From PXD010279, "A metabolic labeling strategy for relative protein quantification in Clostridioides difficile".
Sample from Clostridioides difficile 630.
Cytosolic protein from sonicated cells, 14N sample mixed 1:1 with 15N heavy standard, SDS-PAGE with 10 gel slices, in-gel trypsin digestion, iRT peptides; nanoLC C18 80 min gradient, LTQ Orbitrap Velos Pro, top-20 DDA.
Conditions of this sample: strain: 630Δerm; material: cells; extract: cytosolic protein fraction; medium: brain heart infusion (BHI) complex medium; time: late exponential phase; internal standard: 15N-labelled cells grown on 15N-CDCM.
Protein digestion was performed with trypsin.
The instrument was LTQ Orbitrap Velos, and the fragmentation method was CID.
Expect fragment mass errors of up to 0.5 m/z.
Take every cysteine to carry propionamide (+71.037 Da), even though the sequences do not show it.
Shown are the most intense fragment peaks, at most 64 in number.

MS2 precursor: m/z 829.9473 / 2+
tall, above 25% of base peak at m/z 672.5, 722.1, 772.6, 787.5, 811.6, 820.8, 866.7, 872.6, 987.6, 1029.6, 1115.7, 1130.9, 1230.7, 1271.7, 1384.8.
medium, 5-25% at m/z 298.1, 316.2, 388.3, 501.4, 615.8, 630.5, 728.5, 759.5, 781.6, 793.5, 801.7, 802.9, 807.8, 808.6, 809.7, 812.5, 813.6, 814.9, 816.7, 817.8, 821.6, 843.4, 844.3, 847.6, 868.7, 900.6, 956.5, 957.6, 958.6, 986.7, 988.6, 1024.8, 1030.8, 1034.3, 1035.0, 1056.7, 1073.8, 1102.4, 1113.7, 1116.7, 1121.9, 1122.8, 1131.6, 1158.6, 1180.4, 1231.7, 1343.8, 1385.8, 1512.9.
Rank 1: DTVLDKDIEELIQK (0.99)
PTMs: none
Calculated mass: 1657.8774 Da
Error: +1.6 ppm
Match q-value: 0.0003
Taxon: Clostridioides difficile
Precursor neutral mass: 1657.880 Da
Residues whose order the peaks leave open: none
Fragment matches:
772.6	y13++
987.6	y8
1115.7	y9
1230.7	y10
820.8	parent-H2O++
672.5	b6 or y11++
787.5	b7
1384.8	b12
872.6	y7
722.1	y12++
1029.6	b9
1271.7	b11
759.5	y6
1158.6	b10
900.6	b8
988.6	y8 isotope
1343.8	y11
630.5	y5
501.4	y4
1116.7	y9 isotope
1385.8	b12 isotope
1030.8	b9 isotope
1231.7	y10 isotope
1512.9	b13
388.3	y3
316.2	b3